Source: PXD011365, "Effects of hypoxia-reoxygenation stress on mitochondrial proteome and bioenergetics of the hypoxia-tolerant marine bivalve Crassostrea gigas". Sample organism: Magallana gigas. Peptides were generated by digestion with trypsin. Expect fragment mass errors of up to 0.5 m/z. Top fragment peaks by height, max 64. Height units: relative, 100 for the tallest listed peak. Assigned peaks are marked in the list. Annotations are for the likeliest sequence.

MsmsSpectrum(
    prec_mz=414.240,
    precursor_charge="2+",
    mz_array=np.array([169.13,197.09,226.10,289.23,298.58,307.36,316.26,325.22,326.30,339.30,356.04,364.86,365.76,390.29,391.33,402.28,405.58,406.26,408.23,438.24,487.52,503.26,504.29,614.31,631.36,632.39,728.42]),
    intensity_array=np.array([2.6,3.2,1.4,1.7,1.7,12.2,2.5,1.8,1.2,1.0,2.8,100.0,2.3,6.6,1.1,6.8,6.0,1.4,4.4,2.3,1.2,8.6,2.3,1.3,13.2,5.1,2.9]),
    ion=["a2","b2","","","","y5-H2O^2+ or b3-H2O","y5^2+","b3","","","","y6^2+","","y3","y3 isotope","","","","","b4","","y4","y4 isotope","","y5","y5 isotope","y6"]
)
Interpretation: VPQLTNR, 0.99
PTMs: none
Formula: C35H62N12O11
Theoretical neutral mass: 826.4661 Da
Intensity explained: 83%
Order not shown by the fragments: T5-R7